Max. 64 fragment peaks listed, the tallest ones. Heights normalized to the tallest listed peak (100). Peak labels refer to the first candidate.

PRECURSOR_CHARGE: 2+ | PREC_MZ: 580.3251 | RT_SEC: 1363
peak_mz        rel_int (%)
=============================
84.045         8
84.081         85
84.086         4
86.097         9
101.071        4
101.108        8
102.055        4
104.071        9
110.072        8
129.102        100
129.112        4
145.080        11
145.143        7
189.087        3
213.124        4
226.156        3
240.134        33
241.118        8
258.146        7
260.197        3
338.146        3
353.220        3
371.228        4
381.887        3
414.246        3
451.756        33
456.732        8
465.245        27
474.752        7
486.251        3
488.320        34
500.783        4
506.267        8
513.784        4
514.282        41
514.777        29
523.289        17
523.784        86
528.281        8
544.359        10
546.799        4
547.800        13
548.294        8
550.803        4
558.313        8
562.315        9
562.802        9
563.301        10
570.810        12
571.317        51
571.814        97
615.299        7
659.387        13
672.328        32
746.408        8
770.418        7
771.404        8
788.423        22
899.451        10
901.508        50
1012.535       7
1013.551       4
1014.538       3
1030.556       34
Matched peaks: 488.320 [y4] | 746.408 [y6 +EE] | 451.756 [y7++ +R] | 258.146 [b2 +KE] | 414.246 [b3 +R] | 672.328 [b5 +EE] | 465.245 [b7++ +TR] | 514.777 [b8++ +V] | 1013.551 [y8-H2O] | 240.134 [b2-H2O] | 241.118 [b2-NH3] | 456.732 [b7-NH3++] | 506.267 [b8-NH3++] | 101.108 [a1] | 571.317 [prec-H2O++] | 571.814 [prec-NH3++] | 84.045 [imm E-H2O] | 84.081 [imm K-NH3] | 86.097 [imm L/I] | 102.055 [imm E] | 129.112 [imm R]
Proposed peptides:
  KEREETRVL 99%
Elemental formula: C48H86N16O17
Monoisotopic mass: 1158.6357 Da
Precursor error: -0.0 ppm
Cleavages seen: 5 of 8
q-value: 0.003
Protein match: Methionine synthase (MTR, Q99707)
Position in protein: 753-761
Organism: Homo sapiens
Neutral mass: 1158.636 Da

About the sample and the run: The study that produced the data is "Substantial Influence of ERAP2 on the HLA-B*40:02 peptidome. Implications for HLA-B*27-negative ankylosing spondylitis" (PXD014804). Sample species: Homo sapiens. The sample: strain: HMy2.C1R transfected with HLA-B*40:02; material: B lymphoblastoid cells; extract: HLA class I-bound peptides (W6/32 immunoaffinity, acid elution). The experiment did not involve protease digestion of the sample. Note that the data were acquired on Q Exactive with HCD fragmentation.